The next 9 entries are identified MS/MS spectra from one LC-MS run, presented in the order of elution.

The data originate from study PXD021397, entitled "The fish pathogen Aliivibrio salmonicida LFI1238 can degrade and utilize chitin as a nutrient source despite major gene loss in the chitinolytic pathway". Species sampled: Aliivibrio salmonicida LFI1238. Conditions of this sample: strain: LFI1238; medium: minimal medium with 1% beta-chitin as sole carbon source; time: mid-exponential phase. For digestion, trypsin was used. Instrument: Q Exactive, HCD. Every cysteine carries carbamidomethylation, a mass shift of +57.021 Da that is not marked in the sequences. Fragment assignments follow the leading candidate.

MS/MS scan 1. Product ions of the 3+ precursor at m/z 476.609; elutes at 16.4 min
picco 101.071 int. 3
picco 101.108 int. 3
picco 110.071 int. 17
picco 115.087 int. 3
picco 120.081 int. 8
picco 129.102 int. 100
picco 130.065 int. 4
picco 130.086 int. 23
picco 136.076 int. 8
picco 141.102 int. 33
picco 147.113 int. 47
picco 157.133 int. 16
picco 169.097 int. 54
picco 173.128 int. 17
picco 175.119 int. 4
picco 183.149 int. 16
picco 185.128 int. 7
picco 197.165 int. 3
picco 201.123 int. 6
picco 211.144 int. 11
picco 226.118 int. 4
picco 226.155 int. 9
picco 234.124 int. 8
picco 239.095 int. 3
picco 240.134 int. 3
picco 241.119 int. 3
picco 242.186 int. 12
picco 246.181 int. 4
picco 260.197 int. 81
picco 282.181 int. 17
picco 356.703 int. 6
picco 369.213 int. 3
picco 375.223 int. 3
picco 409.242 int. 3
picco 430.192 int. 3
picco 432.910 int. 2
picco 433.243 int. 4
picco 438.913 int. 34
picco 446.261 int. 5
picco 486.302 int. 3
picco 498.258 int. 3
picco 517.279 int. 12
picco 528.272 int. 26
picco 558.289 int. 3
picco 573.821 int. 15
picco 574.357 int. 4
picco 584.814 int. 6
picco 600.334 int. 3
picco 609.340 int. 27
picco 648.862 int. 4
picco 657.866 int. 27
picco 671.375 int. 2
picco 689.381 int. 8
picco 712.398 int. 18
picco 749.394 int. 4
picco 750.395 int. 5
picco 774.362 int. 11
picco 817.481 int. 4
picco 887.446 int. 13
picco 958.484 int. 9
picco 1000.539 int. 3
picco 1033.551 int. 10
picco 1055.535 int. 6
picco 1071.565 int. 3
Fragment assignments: y1 = 147.11 | y2 = 260.20 | y3 = 375.22 | y4 = 446.26 | y5 = 574.36 | y6 = 689.38 | y7 = 817.48 | y7++ = 409.24 | y9 = 1033.55 | y9++ = 517.28 | y10++ = 573.82 | y11++ = 609.34 | y12++ = 657.87 | y12+++ = 438.91 | b2 = 211.14 | b3 = 282.18 | b11++ = 584.81 | y1-H2O = 129.10 | y1-NH3 = 130.09 | y2-H2O = 242.19 | y6-H2O = 671.38 | y11-H2O++ = 600.33 | y12-H2O++ = 648.86 | a2 = 183.15 | int. PA-CO = 141.10 | int. AL-CO = 157.13 | int. PA = 169.10 | int. LS-CO = 173.13 | int. AL = 185.13 | int. LS = 201.12 | int. PALS = 369.21 | int. DKAD = 430.19 | int. PALSE = 498.26 | Imm-K = 101.11
Call: LPALSEKDKADLK [99%]
Theoretical neutral mass: 1426.8031 Da
Bonds covered: 11 of 12
Species: Aliivibrio salmonicida
Order not shown by the fragments: S5-E6

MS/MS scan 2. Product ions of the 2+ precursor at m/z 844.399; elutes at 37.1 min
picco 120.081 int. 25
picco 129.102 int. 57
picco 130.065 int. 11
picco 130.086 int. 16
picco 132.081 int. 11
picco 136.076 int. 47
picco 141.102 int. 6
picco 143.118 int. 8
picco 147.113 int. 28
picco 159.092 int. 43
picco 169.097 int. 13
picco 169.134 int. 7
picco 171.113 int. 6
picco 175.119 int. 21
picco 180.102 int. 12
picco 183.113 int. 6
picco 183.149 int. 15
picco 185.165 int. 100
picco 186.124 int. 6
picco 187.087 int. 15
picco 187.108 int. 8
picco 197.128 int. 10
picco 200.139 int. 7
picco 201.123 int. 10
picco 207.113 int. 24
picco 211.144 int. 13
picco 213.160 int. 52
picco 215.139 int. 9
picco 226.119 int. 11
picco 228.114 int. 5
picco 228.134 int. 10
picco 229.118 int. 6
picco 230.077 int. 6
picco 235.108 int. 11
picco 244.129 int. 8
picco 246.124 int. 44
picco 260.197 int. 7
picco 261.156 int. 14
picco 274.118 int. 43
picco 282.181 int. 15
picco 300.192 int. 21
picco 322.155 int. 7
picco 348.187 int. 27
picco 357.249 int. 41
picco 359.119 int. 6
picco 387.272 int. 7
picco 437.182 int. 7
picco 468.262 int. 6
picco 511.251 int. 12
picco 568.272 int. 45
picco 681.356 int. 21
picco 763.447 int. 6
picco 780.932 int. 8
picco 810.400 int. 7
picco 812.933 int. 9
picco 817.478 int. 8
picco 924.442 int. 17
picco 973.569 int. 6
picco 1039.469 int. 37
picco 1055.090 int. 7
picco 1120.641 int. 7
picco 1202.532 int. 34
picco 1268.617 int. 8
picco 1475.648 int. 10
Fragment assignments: y1 = 147.11 | y2 = 261.16 | y3 = 348.19 | y4 = 511.25 | y5 = 568.27 | y6 = 681.36 | y7 = 810.40 | y8 = 924.44 | y9 = 1039.47 | y10 = 1202.53 | y12 = 1475.65 | b2 = 213.16 | b3 = 300.19 | y1-H2O = 129.10 | y1-NH3 = 130.09 | y2-NH3 = 244.13 | b3-H2O = 282.18 | b4-H2O = 468.26 | a2 = 185.17 | int. IG-CO = 143.12 | int. VS-H2O = 169.10 | int. IG = 171.11 | int. VS = 187.11 | int. DN = 230.08 | int. SW-CO = 246.12 | int. SW = 274.12 | int. DNE = 359.12 | int. SWY = 437.18 | Imm-Y = 136.08 | Imm-W = 159.09
Call: LVSWYDNEIGYSNK [99%]
Theoretical neutral mass: 1686.7890 Da
Bonds covered: 12 of 13
Species: Aliivibrio salmonicida
Order not shown by the fragments: L1-V2

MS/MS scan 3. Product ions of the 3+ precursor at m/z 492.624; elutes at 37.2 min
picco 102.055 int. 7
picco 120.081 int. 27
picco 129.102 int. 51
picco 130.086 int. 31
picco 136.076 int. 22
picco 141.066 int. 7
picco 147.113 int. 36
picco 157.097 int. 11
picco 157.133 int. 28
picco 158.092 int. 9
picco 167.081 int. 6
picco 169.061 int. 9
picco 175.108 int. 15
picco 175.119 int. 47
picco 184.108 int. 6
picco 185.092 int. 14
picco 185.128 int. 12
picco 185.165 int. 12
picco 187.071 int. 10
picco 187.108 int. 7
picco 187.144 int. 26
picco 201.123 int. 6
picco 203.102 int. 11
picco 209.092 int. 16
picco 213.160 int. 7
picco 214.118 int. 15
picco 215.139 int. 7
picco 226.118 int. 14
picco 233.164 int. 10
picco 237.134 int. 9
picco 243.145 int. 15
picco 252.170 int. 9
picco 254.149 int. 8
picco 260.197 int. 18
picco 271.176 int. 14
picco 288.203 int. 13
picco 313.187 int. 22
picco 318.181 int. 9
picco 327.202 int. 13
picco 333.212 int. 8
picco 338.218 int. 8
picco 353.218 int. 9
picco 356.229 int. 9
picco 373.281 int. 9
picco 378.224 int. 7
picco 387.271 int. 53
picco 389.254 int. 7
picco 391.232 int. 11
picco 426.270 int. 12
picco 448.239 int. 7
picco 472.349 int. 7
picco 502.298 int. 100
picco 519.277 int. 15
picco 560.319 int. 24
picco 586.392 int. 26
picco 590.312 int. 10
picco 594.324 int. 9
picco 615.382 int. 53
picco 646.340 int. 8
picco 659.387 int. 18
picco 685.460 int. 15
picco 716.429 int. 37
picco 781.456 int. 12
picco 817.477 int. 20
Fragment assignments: y1 = 175.12 | y2 = 288.20 | y3 = 387.27 | y4 = 502.30 | y5 = 615.38 | y6 = 716.43 | y7 = 817.48 | b2 = 243.15 | b3 = 356.23 | b5 = 560.32 | b6 = 659.39 | y1-NH3 = 158.09 | y2-NH3 = 271.18 | b2-NH3 = 226.12 | b3-H2O = 338.22 | int. GV-CO = 129.10 | int. GV = 157.10 | int. TT-CO = 175.11 | int. TT-H2O = 185.09 | int. VI-CO = 185.17 | int. TL-CO = 187.14 | int. VT = 201.12 | int. TT = 203.10 | int. VI = 213.16 | int. TL = 215.14 | int. LFG = 318.18 | int. KLF = 389.25 | Imm-F = 120.08
Call: NKLFGVTTLDVIR [99%]
Theoretical neutral mass: 1474.8508 Da
Bonds covered: 10 of 12
Species: Aliivibrio salmonicida
Order not shown by the fragments: N1-K2, F4-G5

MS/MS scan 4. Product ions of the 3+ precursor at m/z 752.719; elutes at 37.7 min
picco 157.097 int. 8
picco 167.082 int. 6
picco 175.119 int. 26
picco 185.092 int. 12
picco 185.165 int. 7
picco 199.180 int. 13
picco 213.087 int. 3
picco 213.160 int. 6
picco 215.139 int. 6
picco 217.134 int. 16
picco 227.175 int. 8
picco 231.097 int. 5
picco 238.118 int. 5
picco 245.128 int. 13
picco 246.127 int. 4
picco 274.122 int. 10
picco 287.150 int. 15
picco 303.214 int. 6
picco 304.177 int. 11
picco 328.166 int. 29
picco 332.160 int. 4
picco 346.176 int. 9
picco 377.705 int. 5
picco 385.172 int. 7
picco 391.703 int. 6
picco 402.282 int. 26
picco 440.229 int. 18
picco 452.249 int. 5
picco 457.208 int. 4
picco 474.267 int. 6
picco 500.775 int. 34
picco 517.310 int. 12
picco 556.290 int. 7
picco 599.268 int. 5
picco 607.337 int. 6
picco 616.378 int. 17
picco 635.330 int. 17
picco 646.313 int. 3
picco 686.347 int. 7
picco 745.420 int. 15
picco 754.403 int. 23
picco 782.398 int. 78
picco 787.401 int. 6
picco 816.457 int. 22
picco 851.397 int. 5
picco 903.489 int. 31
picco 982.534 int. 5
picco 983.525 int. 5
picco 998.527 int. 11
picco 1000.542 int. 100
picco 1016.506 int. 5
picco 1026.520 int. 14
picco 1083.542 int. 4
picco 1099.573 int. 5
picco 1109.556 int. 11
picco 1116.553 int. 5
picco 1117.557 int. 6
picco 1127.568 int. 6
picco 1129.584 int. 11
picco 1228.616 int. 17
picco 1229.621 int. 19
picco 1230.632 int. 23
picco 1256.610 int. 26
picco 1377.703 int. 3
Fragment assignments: y1 = 175.12 | y2 = 303.21 | y3 = 402.28 | y4 = 517.31 | y5 = 616.38 | y6 = 745.42 | y7 = 816.46 | y8 = 903.49 | y8++ = 452.25 | y9 = 1000.54 | y9++ = 500.78 | y10 = 1129.58 | y11 = 1230.63 | y12 = 1377.70 | b2 = 304.18 | b5 = 635.33 | b6 = 782.40 | b6++ = 391.70 | b7++ = 440.23 | b8 = 1026.52 | b9 = 1127.57 | b10 = 1256.61 | y9-H2O = 982.53 | y9-NH3 = 983.53 | y10-H2O++ = 556.29 | b2-NH3 = 287.15 | b9-H2O = 1109.56 | a5 = 607.34 | a6 = 754.40 | a8 = 998.53 | a9 = 1099.57 | a10 = 1228.62 | int. PS-CO = 157.10 | int. PS-H2O = 167.08 | int. PS = 185.09 | int. TE-H2O = 213.09 | int. FP-CO = 217.13 | int. TE = 231.10 | int. FP = 245.13 | int. PFT-H2O = 328.17 | int. PSF = 332.16 | int. PFT = 346.18 | int. EPSA = 385.17 | int. PSAEVD = 599.27 | a10 M+1 = 1229.62
Call: FRPSFFPFTEPSAEVDVKR [99%]
Theoretical neutral mass: 2255.1375 Da
Bonds covered: 15 of 18
Species: Aliivibrio salmonicida
Order not shown by the fragments: F1-R2, P3-F5

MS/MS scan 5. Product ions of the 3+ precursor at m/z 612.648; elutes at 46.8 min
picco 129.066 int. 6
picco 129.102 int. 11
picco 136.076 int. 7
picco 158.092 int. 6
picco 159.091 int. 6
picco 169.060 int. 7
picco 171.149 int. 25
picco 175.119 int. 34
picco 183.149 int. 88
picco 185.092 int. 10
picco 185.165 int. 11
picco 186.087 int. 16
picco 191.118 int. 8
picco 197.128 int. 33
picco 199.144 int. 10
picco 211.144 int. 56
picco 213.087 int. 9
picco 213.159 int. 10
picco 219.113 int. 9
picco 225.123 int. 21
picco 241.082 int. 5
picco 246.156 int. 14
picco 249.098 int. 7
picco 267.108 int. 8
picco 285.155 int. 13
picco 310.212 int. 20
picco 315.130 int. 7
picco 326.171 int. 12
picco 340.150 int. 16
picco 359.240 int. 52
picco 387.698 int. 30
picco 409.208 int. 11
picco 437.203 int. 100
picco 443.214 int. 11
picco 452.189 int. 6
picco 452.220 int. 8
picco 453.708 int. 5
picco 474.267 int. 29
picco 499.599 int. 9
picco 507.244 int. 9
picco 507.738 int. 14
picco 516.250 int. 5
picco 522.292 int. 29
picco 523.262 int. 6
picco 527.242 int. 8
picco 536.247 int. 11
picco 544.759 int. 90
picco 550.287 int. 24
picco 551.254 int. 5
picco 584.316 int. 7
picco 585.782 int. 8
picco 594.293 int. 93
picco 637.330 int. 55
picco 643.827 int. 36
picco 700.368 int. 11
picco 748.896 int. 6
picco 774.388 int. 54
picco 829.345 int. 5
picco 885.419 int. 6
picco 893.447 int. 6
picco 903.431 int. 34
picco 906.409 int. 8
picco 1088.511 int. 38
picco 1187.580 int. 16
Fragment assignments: y1 = 175.12 | y2 = 246.16 | y3 = 359.24 | y4 = 474.27 | y5 = 637.33 | y6 = 774.39 | y6++ = 387.70 | y7 = 903.43 | y7++ = 452.22 | y8++ = 516.25 | y9 = 1088.51 | y9++ = 544.76 | y10 = 1187.58 | y10++ = 594.29 | y11++ = 643.83 | y12++ = 700.37 | y13++ = 748.90 | y13+++ = 499.60 | b2 = 225.12 | b3 = 340.15 | b4 = 437.20 | b5 = 550.29 | y1-NH3 = 158.09 | y7-H2O = 885.42 | y7-H2O++ = 443.21 | y8-H2O++ = 507.24 | y8-NH3++ = 507.74 | y9-NH3++ = 536.25 | y10-NH3++ = 585.78 | a2 = 197.13 | a4 = 409.21 | a5 = 522.29 | int. VV-CO = 171.15 | int. PL-CO = 183.15 | int. DP-CO = 185.09 | int. LV-CO = 185.17 | int. GQ = 186.09 | int. VV = 199.14 | int. PL = 211.14 | int. DP = 213.09 | int. LV = 213.16 | int. EH-H2O = 249.10 | int. EH = 267.11 | int. VGQ = 285.16 | int. PLV = 310.21 | int. GQE = 315.13 | int. LDP = 326.17 | int. GQEH = 452.19 | Imm-Y = 136.08
Call: [Gln->pyro-Glu]-QLDPLVVGQEHYDIAR [99%]
Theoretical neutral mass: 1834.9214 Da
Bonds covered: 14 of 15
Species: Aliivibrio salmonicida
Order not shown by the fragments: Q1-L2

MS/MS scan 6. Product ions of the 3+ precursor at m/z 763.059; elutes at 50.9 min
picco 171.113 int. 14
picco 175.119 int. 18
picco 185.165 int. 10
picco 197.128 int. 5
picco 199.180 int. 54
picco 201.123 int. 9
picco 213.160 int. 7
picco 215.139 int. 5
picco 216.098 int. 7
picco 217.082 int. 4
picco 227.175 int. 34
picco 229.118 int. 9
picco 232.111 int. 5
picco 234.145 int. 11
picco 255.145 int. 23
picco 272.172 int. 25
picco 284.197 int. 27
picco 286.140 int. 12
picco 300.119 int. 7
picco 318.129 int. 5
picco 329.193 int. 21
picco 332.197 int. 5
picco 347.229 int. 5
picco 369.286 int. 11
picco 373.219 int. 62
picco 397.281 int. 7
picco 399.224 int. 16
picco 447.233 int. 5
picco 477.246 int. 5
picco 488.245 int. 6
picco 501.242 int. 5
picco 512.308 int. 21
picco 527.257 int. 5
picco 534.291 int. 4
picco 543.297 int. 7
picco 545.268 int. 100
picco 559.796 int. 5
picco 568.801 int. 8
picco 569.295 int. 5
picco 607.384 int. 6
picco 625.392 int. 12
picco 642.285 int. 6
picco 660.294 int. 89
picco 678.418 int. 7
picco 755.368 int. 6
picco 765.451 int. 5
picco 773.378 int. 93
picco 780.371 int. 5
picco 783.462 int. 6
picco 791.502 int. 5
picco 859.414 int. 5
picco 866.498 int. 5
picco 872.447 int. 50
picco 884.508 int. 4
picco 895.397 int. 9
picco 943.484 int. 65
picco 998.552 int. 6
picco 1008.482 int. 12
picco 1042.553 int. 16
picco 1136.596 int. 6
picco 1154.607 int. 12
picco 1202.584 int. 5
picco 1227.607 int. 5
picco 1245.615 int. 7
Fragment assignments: y1 = 175.12 | y2 = 272.17 | y3 = 373.22 | y4 = 488.25 | y5 = 545.27 | y6 = 660.29 | y7 = 773.38 | y8 = 872.45 | y9 = 943.48 | y10 = 1042.55 | y11 = 1202.58 | b2 = 227.18 | b3 = 284.20 | b4 = 397.28 | b5 = 512.31 | b6 = 625.39 | b8 = 783.46 | b9 = 884.51 | b10 = 998.55 | b12 = 1245.62 | y2-NH3 = 255.15 | y5-H2O = 527.26 | y6-H2O = 642.29 | y7-H2O = 755.37 | b6-H2O = 607.38 | b8-H2O = 765.45 | b9-H2O = 866.50 | b12-H2O = 1227.61 | a2 = 199.18 | a4 = 369.29 | int. IG = 171.11 | int. VL-CO = 185.17 | int. ID-CO = 201.12 | int. VL = 213.16 | int. TN = 216.10 | int. DT = 217.08 | int. ID = 229.12 | int. GID = 286.14 | int. IGID = 399.22
Call: IIGIDLGTTNSCVAVLDGDTPR [99%]
Theoretical neutral mass: 2286.1526 Da
Bonds covered: 19 of 21
Species: Aliivibrio salmonicida
Order not shown by the fragments: G7-T8

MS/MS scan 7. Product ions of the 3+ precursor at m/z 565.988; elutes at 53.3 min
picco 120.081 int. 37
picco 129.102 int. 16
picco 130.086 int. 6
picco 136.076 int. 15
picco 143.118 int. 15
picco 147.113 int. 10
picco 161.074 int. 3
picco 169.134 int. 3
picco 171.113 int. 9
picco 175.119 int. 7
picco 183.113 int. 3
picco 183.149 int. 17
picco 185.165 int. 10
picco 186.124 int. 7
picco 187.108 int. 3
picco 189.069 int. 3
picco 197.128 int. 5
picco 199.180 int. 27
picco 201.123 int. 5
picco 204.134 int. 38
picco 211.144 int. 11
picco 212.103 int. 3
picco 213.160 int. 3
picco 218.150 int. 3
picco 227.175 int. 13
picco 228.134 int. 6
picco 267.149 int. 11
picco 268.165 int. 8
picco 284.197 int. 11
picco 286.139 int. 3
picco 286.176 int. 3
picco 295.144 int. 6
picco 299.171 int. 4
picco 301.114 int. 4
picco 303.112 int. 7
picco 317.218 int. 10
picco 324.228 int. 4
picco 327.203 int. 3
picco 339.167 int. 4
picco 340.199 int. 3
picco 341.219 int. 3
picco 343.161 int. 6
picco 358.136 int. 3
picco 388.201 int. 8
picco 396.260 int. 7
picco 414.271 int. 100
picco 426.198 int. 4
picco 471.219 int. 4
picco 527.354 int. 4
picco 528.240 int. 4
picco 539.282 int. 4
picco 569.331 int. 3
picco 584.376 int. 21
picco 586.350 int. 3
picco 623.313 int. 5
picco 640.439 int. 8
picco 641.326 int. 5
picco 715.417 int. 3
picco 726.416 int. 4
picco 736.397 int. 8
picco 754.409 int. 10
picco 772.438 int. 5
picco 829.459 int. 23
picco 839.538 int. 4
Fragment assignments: y1 = 147.11 | y2 = 204.13 | y3 = 317.22 | y4 = 414.27 | y5 = 527.35 | y6 = 584.38 | y7 = 715.42 | y8 = 772.44 | y9 = 829.46 | b2 = 227.18 | b3 = 284.20 | b6 = 569.33 | b8 = 754.41 | y1-H2O = 129.10 | y1-NH3 = 130.09 | y2-H2O = 186.12 | y2-NH3 = 187.11 | y4-H2O = 396.26 | b8-H2O = 736.40 | a2 = 199.18 | a8 = 726.42 | int. LG-CO = 143.12 | int. GM-CO = 161.07 | int. LG = 171.11 | int. IP-CO = 183.15 | int. GM = 189.07 | int. IP = 211.14 | int. GLG = 228.13 | int. GIP = 268.17 | int. LGD = 286.14 | int. QGI = 299.17 | int. GDQ = 301.11 | int. GGMG = 303.11 | int. IPI = 324.23 | int. LGLG = 341.22 | int. GLGD = 343.16 | int. GDQG = 358.14
Call: ILGLGDQGIGGMGIPIGK [99%]
Theoretical neutral mass: 1694.9389 Da
Bonds covered: 13 of 17
Species: Aliivibrio salmonicida
Order not shown by the fragments: L4-D6, Q7-G8

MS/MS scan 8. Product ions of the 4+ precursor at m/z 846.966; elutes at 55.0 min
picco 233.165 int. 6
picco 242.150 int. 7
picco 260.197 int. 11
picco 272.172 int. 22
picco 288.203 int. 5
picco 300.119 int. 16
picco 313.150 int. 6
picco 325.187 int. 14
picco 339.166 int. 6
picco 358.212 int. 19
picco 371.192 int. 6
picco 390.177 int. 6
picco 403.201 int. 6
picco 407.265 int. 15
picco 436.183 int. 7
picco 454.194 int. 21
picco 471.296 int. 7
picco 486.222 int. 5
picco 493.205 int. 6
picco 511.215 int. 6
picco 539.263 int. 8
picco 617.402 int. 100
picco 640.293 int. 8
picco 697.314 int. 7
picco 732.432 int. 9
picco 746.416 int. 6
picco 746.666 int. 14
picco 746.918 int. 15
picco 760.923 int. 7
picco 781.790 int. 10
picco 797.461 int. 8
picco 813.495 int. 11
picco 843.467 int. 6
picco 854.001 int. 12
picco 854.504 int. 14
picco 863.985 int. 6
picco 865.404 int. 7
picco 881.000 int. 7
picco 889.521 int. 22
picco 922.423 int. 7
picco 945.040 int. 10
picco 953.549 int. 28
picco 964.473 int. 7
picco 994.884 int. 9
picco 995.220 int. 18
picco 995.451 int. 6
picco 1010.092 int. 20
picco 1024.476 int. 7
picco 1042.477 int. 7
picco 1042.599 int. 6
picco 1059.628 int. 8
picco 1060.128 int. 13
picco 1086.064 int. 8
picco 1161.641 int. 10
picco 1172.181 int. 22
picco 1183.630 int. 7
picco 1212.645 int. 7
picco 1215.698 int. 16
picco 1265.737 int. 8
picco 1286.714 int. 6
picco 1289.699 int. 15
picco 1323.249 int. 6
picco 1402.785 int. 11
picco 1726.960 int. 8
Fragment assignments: y2 = 260.20 | y3 = 407.27 | y5 = 617.40 | y6 = 732.43 | y14++ = 797.46 | y15++ = 854.00 | y16++ = 889.52 | y17++ = 953.55 | y18++ = 1010.09 | y19++ = 1059.63 | y21++ = 1172.18 | y21+++ = 781.79 | y22++ = 1215.70 | y28+++ = 994.88 | b4 = 403.20 | y16-NH3++ = 881.00 | y17-NH3++ = 945.04 | b6-H2O = 539.26 | b11-H2O = 1024.48 | int. LQ = 242.15 | int. PSD = 300.12 | int. SPQ = 313.15 | int. PQV = 325.19 | int. PGPS = 339.17 | int. PLF = 358.21 | int. PGPSD = 454.19 | int. PLFI = 471.30 | int. PSDVS = 486.22 | y15++ M+1 = 854.50 | y28+++ M+1 = 995.22 | y19++ M+1 = 1060.13
Call: TLMGPGPSDVSPQVLQALSRPTIGHLDPLFIK [90%]
Theoretical neutral mass: 3383.8275 Da
Bonds covered: 13 of 31
Species: Aliivibrio salmonicida
Order not shown by the fragments: T1-G4, P5-V10, P12-Q13, S19-L26, P28-L29, I31-K32

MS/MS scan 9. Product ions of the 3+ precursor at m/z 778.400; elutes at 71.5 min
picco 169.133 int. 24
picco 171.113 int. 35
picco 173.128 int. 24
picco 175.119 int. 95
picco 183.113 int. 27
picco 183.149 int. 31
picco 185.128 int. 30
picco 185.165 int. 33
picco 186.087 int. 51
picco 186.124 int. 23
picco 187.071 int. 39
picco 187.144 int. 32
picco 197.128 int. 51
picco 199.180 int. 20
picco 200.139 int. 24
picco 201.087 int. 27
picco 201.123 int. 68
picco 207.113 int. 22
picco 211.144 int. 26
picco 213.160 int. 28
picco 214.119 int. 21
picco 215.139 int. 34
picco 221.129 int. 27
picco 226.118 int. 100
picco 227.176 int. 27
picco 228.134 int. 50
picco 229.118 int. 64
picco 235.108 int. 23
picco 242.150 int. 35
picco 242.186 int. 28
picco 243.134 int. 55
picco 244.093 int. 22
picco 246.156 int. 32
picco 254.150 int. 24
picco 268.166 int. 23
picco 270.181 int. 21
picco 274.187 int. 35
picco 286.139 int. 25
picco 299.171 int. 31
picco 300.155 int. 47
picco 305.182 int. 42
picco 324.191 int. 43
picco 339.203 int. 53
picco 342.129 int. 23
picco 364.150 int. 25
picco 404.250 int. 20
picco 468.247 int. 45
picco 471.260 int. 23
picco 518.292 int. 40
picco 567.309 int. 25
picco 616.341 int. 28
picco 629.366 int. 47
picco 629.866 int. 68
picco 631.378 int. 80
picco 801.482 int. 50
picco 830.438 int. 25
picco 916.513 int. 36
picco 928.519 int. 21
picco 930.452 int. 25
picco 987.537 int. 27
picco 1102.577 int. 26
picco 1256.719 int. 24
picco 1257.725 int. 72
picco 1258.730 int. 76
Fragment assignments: y3 = 305.18 | y4 = 404.25 | y5 = 518.29 | y6 = 631.38 | y8 = 801.48 | y9 = 916.51 | y10 = 987.54 | y11 = 1102.58 | y2-H2O = 200.14 | y2-NH3 = 201.12 | y16-H2O++ = 830.44
Call: GMPQIEVTFDLDADGILNVSAK [90%]
Theoretical neutral mass: 2332.1621 Da
Bonds covered: 8 of 21
Species: Aliivibrio salmonicida
Order not shown by the fragments: G1-L11, G15-I16, S20-K22